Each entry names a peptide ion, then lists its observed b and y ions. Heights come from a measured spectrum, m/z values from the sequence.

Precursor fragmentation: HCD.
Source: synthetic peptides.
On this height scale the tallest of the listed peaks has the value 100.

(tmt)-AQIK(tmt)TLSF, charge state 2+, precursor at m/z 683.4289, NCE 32
166.09=2 "y(1)";253.12=4 "y(2)";301.21=20 "b(1)";429.27=20 "b(2)";450.31=26 "b(4)++"
500.83=48 "b(5)++";542.35=17 "b(3)";557.37=100 "b(6)++";600.89=75 "b(7)++";824.51=24 "y(5)"
899.61=3 "b(4)";937.59=15 "y(6)";1000.66=2 "b(5)";1065.65=25 "y(7)";1113.74=1 "b(6)"

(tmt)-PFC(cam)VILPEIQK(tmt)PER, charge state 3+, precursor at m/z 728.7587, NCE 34
175.12=40 "y(1)";379.74=5 "y(4)++";401.21=27 "y(3)";443.77=7 "y(5)++";474.29=15 "b(2)"
500.31=85 "y(6)++";613.36=100 "y(8)++";634.32=34 "b(3)";669.90=29 "y(9)++";726.44=19 "y(10)++"
733.39=82 "b(4)";758.47=10 "y(4)";775.98=9 "y(11)++";846.47=59 "b(5)";855.99=13 "y(12)++"
892.53=24 "b(11)++";929.53=5 "y(13)++";959.56=36 "b(6)";999.61=7 "y(6)";1005.58=20 "b(13)++"
1128.66=4 "y(7)";1185.65=8 "b(8)";1225.71=48 "y(8)";1338.79=8 "y(9)";1451.88=3 "y(10)"

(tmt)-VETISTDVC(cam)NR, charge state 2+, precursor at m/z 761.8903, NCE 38
175.12=34 "y(1)";289.16=9 "y(2)";329.24=35 "b(1)";449.19=9 "y(3)";458.28=38 "b(2)"
548.26=100 "y(4)";559.33=38 "b(3)";663.29=6 "y(5)";672.41=24 "b(4)";759.45=11 "b(5)"
764.34=5 "y(6)";851.37=18 "y(7)";860.49=4 "b(6)";964.45=10 "y(8)";975.52=47 "b(7)"
1065.50=13 "y(9)";1074.59=8 "b(8)";1194.54=15 "y(10)";1348.66=5 "b(10)"

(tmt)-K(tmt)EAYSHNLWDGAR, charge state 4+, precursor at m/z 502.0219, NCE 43
175.12=46 "y(1)";246.16=3 "y(2)";294.22=6 "b(1)++";303.18=96 "y(3)";358.74=30 "b(2)++"
392.23=4 "b(6)+++";394.26=55 "b(3)++";418.20=31 "y(4)";430.24=14 "b(7)+++";475.79=67 "b(4)++"
519.31=100 "b(5)++";587.43=3 "b(1)";587.83=10 "b(6)++";604.28=35 "y(5)";644.86=5 "b(7)++"
716.47=3 "b(2)";717.37=11 "y(6)";787.51=4 "b(3)";794.44=2 "b(9)++";831.41=6 "y(7)"
950.57=4 "b(4)";1037.60=4 "b(5)"

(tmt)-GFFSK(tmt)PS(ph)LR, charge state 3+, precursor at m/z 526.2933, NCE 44
175.12=100 "y(1)";287.19=24 "b(1)";288.20=28 "y(2)";434.26=39 "b(2)";513.31=79 "b(5)++"
561.84=1 "b(6)++";581.33=21 "b(3)";668.36=18 "b(4)"